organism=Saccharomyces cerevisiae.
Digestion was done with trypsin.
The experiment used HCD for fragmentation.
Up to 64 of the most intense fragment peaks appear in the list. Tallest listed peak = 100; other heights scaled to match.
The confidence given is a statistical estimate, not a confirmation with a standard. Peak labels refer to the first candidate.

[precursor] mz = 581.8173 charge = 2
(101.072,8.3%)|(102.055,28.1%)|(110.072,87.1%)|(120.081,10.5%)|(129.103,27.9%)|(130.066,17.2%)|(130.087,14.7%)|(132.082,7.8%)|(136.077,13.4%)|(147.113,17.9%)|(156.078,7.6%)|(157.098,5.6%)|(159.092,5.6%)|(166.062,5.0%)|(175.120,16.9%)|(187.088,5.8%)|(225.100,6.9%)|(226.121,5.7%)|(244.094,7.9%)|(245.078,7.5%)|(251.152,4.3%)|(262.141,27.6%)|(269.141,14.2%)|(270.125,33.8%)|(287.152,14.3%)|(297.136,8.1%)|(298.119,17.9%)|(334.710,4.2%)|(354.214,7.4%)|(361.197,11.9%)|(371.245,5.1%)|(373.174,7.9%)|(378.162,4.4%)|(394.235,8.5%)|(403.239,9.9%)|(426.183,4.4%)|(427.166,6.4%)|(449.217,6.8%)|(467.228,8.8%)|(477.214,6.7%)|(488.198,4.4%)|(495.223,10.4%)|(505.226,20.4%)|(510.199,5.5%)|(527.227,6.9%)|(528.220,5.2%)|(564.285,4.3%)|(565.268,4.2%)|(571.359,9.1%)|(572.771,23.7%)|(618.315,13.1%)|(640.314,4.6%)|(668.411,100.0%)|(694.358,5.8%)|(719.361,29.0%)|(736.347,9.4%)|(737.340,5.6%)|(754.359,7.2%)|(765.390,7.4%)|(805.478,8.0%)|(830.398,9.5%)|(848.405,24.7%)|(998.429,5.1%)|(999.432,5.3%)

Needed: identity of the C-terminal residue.
The residue is arginine (R).

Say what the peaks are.
102.055 is a1 | 110.072 is immonium H | 175.120 is y1 | 245.078 is b2 | 334.710 is y6^2+ | 354.214 is y3-17 | 371.245 is y3 | 394.235 is y7-18^2+ | 403.239 is y7^2+ | 467.228 is a4 | 477.214 is b4-18 | 495.223 is b4 | 571.359 is y5 | 668.411 is y6 | 805.478 is y7

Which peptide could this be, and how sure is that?
EDIHPSLPVR - confident, 99%
Probably co-isolated: QWETLNEDK, 2+, precursor 581.78. Ions: 147.113 is y1 | 262.141 is y2 | 505.226 is y4 | 618.315 is y5 | 719.361 is y6 | 848.405 is y7